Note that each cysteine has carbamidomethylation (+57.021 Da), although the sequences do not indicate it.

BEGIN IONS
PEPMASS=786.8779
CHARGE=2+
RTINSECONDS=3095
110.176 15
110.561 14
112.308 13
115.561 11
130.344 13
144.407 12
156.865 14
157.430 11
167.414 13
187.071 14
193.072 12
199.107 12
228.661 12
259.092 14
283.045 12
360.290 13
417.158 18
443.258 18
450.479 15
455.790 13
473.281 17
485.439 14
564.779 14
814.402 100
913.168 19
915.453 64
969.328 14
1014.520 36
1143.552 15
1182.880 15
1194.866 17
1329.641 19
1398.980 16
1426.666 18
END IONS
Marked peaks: 473.281 [y5], 814.402 [y8], 915.453 [y9], 1014.520 [y10], 1143.552 [y11], 417.158 [TGEE internal]
Peptide call: AATGEEVTPEDLGGAR
How sure: 0.90
Runners-up: none
Monoisotopic mass: 1571.7427 Da
Precursor error: -0.9 ppm
Bond coverage: 5 of 15
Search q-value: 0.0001
Protein: methylcrotonoyl-CoA carboxylase (si:ch211-198n5.11, A0A671VVN2)
Protein positions: 286-301
Organism: Sparus aurata
Order not shown by the fragments: A1-E5, P9-D11, L12-R16

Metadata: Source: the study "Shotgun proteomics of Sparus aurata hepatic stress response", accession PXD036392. Organism(s): Sparus aurata. Sample details: material: liver; trial: overcrowding; time: 54 days. Digestion of the proteins employed trypsin. Source instrument: Q Exactive.